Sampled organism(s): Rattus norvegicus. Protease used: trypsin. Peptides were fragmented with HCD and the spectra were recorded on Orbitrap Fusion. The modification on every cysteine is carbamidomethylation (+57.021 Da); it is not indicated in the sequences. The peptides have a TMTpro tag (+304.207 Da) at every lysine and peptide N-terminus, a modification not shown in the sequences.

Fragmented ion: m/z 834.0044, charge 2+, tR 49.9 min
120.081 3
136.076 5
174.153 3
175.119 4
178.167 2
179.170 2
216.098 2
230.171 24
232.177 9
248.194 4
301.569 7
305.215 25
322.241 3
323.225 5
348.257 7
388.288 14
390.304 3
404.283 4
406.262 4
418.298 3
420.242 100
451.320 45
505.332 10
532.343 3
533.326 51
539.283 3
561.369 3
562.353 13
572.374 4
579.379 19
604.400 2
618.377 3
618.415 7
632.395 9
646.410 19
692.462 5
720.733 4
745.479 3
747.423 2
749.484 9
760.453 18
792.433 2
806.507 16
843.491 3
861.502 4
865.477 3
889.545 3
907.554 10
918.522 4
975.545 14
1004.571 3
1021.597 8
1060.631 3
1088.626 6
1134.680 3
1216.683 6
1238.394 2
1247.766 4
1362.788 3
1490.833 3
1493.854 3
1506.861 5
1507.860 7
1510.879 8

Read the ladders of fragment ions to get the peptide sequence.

In neutral form, the 2+ precursor at m/z 834.0044 has a mass of 1665.994 Da.

y ions, from the C-terminus, starting at water plus a proton (19.018):
y1 451.320: +432.302 = K(+304.21)
y2 579.379: +128.059 = Q
y3 692.462: +113.083 = L/I
y4 749.484: +57.022 = G
y5 806.507: +57.023 = G
y6 907.554: +101.047 = T
y7 1021.597: +114.043 = N
y8 1134.680: +113.083 = L/I
y9 1247.766: +113.086 = L/I
MH+ exceeds the last y ion by 419.24, corresponding to D with the terminal +304.21

Take a proton (1.007) as the start and read the b series from the N-terminus:
b1 420.242: +419.235 = D with the terminal +304.21
b2 533.326: +113.084 = L/I
b3 646.410: +113.084 = L/I
b4 760.453: +114.043 = N
b5 861.502: +101.049 = T
b6 918.522: +57.020 = G
b7 975.545: +57.023 = G
b8 1088.626: +113.081 = L/I
b9 1216.683: +128.057 = Q
The last b ion falls 432.31 short of MH+ minus water, which corresponds to K(+304.21)

Calculated mass 1665.991 Da; matched peptide DLLNTGGLQK. Caveat: nothing in these steps tells L from I.

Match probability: 99%
Annotation:
* 216.098 = int. NT
* 305.215 = cleaved tag
* 420.242 = b1
* 451.320 = y1
* 505.332 = a2
* 533.326 = b2
* 561.369 = y2-H2O
* 562.353 = y2-NH3
* 579.379 = y2
* 618.415 = a3
* 646.410 = b3
* 692.462 = y3
* 749.484 = y4
* 760.453 = b4
* 806.507 = y5
* 843.491 = b5-H2O
* 861.502 = b5
* 889.545 = y6-H2O
* 907.554 = y6
* 918.522 = b6
* 975.545 = b7
* 1004.571 = y7-NH3
* 1021.597 = y7
* 1060.631 = a8
* 1088.626 = b8
* 1134.680 = y8
* 1216.683 = b9
* 1247.766 = y9